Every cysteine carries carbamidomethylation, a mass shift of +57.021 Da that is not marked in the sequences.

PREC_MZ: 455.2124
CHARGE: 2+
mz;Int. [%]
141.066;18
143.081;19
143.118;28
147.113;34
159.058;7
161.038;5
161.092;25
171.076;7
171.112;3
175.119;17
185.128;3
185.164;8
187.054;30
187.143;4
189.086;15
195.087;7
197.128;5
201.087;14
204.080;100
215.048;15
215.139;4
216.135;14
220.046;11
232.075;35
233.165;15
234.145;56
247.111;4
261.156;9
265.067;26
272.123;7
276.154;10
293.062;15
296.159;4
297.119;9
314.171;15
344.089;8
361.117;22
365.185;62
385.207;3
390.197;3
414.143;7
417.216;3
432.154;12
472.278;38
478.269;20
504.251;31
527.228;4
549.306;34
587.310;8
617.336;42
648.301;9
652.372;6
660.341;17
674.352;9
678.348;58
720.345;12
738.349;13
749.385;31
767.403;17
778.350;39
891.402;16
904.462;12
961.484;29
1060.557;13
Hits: {"CAEAIMSK": 0.99}
Modified residues: only the fixed ones; Formula: C36H64N10O13S2; Calculated mass: 908.4096 Da; Error: +0.7 ppm; Share of listed intensity explained: 47%; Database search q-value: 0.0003; Protein match: Myosin-4 (unc-54, P02566); Protein positions: 746-753; Measured neutral mass: 908.410 Da
Identified fragments: y1+ = 147.11, internal AI = 185.13, internal AE = 201.09, a2+ = 204.08, y2-H2O+ = 216.14, b2+ = 232.08, y2+ = 234.15, internal AEA = 272.12, internal EAI-H2O = 296.16, internal EAI = 314.17, b3+ = 361.12, y3+ = 365.19, internal AEAI = 385.21, b4-H2O+ = 414.14, b4+ = 432.15, y4+ = 478.27, b5-H2O+ = 527.23, y5+ = 549.31, y6-H2O+ = 660.34, y6+ = 678.35, y7+ = 749.39

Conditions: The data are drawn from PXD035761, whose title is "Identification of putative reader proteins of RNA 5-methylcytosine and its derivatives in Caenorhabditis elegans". Organism of origin: Caenorhabditis elegans. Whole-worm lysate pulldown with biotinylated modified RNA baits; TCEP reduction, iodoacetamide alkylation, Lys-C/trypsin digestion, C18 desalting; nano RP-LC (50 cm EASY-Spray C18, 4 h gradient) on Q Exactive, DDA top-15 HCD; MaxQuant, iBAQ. Recorded for this sample: material: whole worm lysate, RNA bait pulldown; time: gravid adult; medium: NGM plates with E. coli HB101. The digestion used trypsin. Run on Q Exactive. Processing: isotope clusters collapsed and converted to charge 1; other peaks left as measured.